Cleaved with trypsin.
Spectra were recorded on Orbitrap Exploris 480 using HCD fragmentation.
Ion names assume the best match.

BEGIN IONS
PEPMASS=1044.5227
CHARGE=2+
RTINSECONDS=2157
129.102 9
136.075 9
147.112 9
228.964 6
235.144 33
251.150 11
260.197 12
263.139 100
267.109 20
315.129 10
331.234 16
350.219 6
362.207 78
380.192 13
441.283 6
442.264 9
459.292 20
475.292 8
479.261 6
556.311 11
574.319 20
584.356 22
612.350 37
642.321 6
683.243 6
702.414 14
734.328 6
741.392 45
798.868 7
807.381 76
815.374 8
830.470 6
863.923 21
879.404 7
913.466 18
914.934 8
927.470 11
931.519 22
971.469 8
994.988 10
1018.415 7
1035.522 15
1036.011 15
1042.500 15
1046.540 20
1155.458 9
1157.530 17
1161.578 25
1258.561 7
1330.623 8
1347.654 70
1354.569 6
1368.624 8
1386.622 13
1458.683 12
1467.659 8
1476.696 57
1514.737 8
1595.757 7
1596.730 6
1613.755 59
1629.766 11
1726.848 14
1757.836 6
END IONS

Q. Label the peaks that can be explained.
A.
* 263.14 = b2
* 362.21 = b3
* 807.38 = y13(2+)
* 1347.65 = y11
* 1613.76 = y13
* 1476.70 = y12
* 741.39 = b6
* 612.35 = b5
* 235.14 = a2
* 1161.58 = y10
* 584.36 = a5
* 931.52 = y8
* 863.92 = y14(2+)
* 459.29 = y4
* 267.11 = int. HE
* 1046.54 = y9
* 574.32 = y5
* 913.47 = y15(2+)
* 1157.53 = b9
* 331.23 = y3
* 1035.52 = parent-H2O(2+)
* 1042.50 = b8
* 1036.01 = parent-NH3(2+)
* 1726.85 = y14
* 702.41 = y6
* 1386.62 = b11
* 380.19 = int. IHE
* 1458.68 = y12-H2O
* 260.20 = y2
* 1629.77 = b13
* 927.47 = b7
* 251.15 = int. IH
* 556.31 = y5-H2O
* 994.99 = y16(2+)
* 315.13 = int. DQA
* 147.11 = y1
* 136.08 = Y immonium
* 442.26 = y4-NH3
* 129.10 = y1-H2O
* 475.29 = b4
* 971.47 = b16(2+)
* 815.37 = b13(2+)
* 914.93 = b15(2+)
* 1330.62 = y11-NH3
* 1514.74 = b12
* 1368.62 = b11-H2O
* 879.40 = b14(2+)
* 798.87 = y13-NH3(2+)
* 1258.56 = b10
* 1595.76 = y13-H2O
* 350.22 = int. VIH
* 441.28 = y4-H2O
* 830.47 = y7
* 1596.73 = y13-NH3
* 479.26 = int. VIHE

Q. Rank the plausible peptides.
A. VYVIHEWDDTQKDQALK
Certainty: very strong, 99%

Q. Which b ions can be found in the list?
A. b2, b3, b4, b5, b6, b7, b8, b9, b10, b11, b12, b13, b14, b15 and b16.

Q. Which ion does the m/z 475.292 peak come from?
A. The peak at m/z 475.292 is the ion b4, which here means the first 4 residues (VYVI), charge 1+.

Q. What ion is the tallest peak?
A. The peak at m/z 263.139 comes from b2, that is, the first 2 residues (VY), charge 1+.

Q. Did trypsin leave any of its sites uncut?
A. No cut occurred after K12, so the count is 1.